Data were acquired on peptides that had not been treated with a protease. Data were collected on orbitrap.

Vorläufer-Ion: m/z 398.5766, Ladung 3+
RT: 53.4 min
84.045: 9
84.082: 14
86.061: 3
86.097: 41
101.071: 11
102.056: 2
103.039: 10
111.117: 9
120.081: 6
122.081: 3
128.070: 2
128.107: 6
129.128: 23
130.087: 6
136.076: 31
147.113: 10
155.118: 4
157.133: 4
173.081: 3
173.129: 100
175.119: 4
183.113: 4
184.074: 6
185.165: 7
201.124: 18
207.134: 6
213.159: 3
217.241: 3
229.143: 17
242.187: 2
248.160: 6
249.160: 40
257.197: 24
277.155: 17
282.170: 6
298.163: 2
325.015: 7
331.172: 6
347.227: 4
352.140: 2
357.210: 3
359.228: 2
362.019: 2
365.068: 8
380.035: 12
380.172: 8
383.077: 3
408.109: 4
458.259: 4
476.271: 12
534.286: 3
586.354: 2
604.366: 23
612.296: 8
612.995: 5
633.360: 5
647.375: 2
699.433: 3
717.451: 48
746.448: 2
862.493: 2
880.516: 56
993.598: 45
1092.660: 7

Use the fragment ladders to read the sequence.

The neutral mass is 1192.708 Da for the 3+ precursor at m/z 398.5766.

y ladder as read from the C-terminus, with water plus a proton (19.018) as the base:
y1 147.113: +128.095 = K
y2 248.160: +101.047 = T
y3 347.227: +99.067 = V
y4 476.271: +129.044 = E
y5 604.366: +128.095 = K
y6 717.451: +113.085 = L/I
y7 880.516: +163.065 = Y
y8 993.598: +113.082 = L/I
y9 1092.660: +99.062 = V
What is left from the last y ion to MH+: 101.06 = T

This spectrum was matched to TVLYLKEVTK, which has a computed mass of 1192.707 Da. These steps cannot tell L from I.

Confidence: confident
What each peak is: a2 173.129, y7 880.516, y6 717.451, y8 993.598, immonium L/I 86.097, internal LY-CO 249.160, immonium Y 136.076, y5 604.366, b2 201.124, internal LY 277.155, immonium K-NH3 84.082, y4 476.271, y1 147.113, immonium E-H2O 84.045, internal VL-CO 185.165, y9 1092.660, y1-NH3 130.087, y2 248.160, y3 347.227, y4-H2O 458.259, b2-H2O 183.113, y6-H2O 699.433, internal VL 213.159, internal KEV 357.210, y6++ 359.228, internal LK 242.187, immonium E 102.056, y5-H2O 586.354